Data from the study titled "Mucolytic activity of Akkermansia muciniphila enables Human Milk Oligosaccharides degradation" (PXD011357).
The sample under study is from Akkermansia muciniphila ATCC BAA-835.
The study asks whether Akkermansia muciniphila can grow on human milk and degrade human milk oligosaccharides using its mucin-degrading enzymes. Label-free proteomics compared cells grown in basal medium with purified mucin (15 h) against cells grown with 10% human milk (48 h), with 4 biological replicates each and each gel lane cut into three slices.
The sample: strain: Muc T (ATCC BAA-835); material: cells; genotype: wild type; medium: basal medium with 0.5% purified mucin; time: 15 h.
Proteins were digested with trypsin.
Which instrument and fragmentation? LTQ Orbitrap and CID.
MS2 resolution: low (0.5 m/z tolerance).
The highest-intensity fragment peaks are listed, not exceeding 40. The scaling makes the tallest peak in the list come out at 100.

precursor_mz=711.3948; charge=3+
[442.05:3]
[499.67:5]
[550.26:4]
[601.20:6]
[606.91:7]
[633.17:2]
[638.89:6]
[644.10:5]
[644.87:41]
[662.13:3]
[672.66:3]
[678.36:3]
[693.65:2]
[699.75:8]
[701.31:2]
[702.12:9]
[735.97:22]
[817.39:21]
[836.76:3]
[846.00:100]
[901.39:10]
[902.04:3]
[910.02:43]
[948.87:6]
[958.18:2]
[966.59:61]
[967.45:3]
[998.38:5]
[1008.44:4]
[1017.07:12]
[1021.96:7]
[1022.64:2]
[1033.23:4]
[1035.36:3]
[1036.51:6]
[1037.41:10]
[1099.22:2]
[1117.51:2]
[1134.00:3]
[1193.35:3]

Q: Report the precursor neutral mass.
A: From (m/z − 1.00728) × 3 we get 2131.163 Da.

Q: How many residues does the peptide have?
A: It contains 20 residues.

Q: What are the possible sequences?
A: VTLQGYGNSLTPEKLEAALK (99%)

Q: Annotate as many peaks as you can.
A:
442.05: b4+
499.67: y9++
550.26: y10++
644.87: y18+++
662.13: b6+
702.12: b7-NH3+
735.97: y14++ or b14-H2O++
817.39: y15++
846.00: y16++
901.39: y8+ or b17++
910.02: y17++
966.59: y18++
998.38: y9+
1017.07: y19++
1033.23: b10+